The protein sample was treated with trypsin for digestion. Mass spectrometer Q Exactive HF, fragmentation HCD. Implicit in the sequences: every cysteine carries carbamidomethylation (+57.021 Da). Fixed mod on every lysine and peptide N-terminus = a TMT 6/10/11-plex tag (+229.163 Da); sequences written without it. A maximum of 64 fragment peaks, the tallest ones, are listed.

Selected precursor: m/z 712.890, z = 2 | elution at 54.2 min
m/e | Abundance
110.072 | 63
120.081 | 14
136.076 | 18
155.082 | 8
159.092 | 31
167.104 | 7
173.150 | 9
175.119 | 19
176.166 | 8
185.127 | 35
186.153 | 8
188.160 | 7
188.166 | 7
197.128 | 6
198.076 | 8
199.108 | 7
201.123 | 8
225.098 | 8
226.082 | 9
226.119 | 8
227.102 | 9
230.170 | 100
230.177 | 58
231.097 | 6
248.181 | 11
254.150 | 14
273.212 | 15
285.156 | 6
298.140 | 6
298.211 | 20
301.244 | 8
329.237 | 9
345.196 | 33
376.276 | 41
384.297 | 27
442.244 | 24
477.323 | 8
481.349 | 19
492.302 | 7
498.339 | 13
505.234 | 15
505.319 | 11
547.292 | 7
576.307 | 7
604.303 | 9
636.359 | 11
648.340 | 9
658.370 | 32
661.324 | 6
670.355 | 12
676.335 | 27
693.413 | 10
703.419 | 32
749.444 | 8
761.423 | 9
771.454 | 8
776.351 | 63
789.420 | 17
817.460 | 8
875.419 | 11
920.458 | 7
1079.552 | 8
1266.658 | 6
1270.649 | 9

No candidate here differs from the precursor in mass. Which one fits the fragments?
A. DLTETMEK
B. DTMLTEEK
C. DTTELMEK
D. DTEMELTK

Final answer: C, DTTELMEK.

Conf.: 99%
Labelled peaks:
whole tag	230.170
b1	345.196
y1	376.276
y2	505.319
b3	547.292
y3	636.359
a4	648.340
b4	676.335
y4	749.444
a5	761.423
b5	789.420
b6	920.458